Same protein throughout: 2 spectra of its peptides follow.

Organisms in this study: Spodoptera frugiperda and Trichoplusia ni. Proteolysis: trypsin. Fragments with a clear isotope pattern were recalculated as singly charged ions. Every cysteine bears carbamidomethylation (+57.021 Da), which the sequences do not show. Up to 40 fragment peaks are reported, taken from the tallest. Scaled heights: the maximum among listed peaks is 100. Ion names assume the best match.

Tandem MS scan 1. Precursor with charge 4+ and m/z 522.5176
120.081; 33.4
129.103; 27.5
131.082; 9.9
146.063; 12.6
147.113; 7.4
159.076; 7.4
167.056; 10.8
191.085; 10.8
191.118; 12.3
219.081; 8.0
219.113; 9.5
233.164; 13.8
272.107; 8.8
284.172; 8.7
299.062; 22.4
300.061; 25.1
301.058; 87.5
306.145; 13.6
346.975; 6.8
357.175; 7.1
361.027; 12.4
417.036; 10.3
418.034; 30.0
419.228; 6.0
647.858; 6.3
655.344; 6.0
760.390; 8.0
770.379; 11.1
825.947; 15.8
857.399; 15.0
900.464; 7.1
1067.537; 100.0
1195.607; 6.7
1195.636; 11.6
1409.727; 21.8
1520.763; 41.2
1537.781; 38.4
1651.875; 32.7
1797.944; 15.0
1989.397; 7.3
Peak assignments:
120.081: F immonium
129.103: y1-H2O
131.082: internal SA-CO
147.113: y1
159.076: internal SA
191.085: a2
191.118: internal AF-CO
219.081: b2
219.113: internal AF
272.107: b3-H2O
284.172: y2
306.145: internal SAF
357.175: internal LQD
419.228: internal SAFL
647.858: y11^2
655.344: y5
760.390: y13-H2O^2
770.379: y6
825.947: y14^2
857.399: y7
1067.537: y9
1195.636: y10
1409.727: y12
1520.763: y13-NH3
1537.781: y13
1797.944: y15
Best match: MSAFLQDVKPLSDEELHK [near certain, 99%]

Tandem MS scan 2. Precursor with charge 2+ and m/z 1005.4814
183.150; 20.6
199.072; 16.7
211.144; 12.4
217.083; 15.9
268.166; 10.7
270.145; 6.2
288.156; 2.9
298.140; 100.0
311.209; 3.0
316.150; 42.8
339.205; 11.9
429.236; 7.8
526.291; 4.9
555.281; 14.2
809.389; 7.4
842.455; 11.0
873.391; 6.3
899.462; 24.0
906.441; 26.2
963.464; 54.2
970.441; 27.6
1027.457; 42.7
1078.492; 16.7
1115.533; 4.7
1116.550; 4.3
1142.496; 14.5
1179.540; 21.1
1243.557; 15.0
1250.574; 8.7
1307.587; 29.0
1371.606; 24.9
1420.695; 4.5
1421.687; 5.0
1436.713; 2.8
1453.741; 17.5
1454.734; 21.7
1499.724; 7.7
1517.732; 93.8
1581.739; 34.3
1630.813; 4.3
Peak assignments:
183.150: internal LP-CO
199.072: b2-H2O
211.144: internal LP
217.083: b2
268.166: internal PLG
288.156: a3
298.140: b3-H2O
316.150: b3
339.205: internal PLGA
429.236: b4
526.291: b5
555.281: internal PLGATD
809.389: y7-CH4SO
873.391: y7
906.441: y8-CH4SO
963.464: y9-CH4SO
970.441: y8
1027.457: y9
1078.492: y10-CH4SO
1142.496: y10
1179.540: y11-CH4SO
1243.557: y11
1250.574: y12-CH4SO
1371.606: y13
1420.695: y14-CH4SO
1421.687: y14-CH4SO isotope
1517.732: y15-CH4SO
1581.739: y15
Best match: DTVLPLGATDGPPTM(ox)M(ox)SFK [near certain, 99%]

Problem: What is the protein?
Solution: Serrate RNA effector molecule homolog (LOC113496972, A0A7E5VVN6, Trichoplusia ni).

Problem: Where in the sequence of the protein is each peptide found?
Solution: DTVLPLGATDGPPTMMSFK (131-149), MSAFLQDVKPLSDEELHK (695-712).

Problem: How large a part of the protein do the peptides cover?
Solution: 37 of its 868 residues (4%).